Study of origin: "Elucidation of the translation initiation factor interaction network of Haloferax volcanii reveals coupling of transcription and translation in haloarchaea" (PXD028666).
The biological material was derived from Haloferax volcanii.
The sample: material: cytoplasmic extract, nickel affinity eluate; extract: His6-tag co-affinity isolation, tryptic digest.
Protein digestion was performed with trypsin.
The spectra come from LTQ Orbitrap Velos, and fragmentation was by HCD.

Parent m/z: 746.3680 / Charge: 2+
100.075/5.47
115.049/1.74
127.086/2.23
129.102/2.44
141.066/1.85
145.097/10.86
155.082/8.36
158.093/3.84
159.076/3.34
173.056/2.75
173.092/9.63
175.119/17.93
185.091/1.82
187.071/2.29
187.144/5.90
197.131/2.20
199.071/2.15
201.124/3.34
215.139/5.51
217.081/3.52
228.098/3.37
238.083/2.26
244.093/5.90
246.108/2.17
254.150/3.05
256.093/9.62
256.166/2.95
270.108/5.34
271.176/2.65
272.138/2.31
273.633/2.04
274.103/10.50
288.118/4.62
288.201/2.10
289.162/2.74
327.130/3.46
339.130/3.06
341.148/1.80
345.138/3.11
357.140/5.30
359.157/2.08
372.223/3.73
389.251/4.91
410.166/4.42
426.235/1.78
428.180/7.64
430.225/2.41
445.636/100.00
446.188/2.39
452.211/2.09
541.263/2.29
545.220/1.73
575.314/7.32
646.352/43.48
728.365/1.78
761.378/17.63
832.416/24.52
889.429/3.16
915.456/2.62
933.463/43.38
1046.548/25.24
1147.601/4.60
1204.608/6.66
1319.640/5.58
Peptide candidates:
1) ATDGTLTADAGETLR, 0.99
Precursor mass error: +0.1 ppm; Matched intensity: 66%; Cleavages seen: 12 of 14; Protein: Cobyrinate a,c-diamide synthase (cbiA, A0A558GBF0); Position in protein: 367-381; Taxon: Haloferax volcanii; Precursor neutral mass: 1490.721 Da
Fragment assignments: 141.066 -> internal GT-H2O | 145.097 -> a2 | 155.082 -> b2-H2O | 158.093 -> y1-NH3 | 159.076 -> internal GT | 173.056 -> internal DG | 173.092 -> b2 | 175.119 -> y1 | 187.071 -> internal AD | 187.144 -> internal TL-CO | 199.071 -> internal TD-H2O | 215.139 -> internal TL | 217.081 -> internal TD | 244.093 -> internal DAG | 256.093 -> internal TDG-H2O | 270.108 -> b3-H2O | 271.176 -> y2-NH3 | 274.103 -> internal TDG | 288.118 -> b3 | 288.201 -> y2 | 327.130 -> b4-H2O | 345.138 -> b4 | 359.157 -> internal TADA | 372.223 -> y3-NH3 | 389.251 -> y3 | 428.180 -> b5-H2O | 446.188 -> b5 | 541.263 -> b6-H2O | 575.314 -> y5 | 646.352 -> y6 | 761.378 -> y7 | 832.416 -> y8 | 915.456 -> y9-H2O | 933.463 -> y9 | 1046.548 -> y10 | 1147.601 -> y11 | 1204.608 -> y12 | 1319.640 -> y13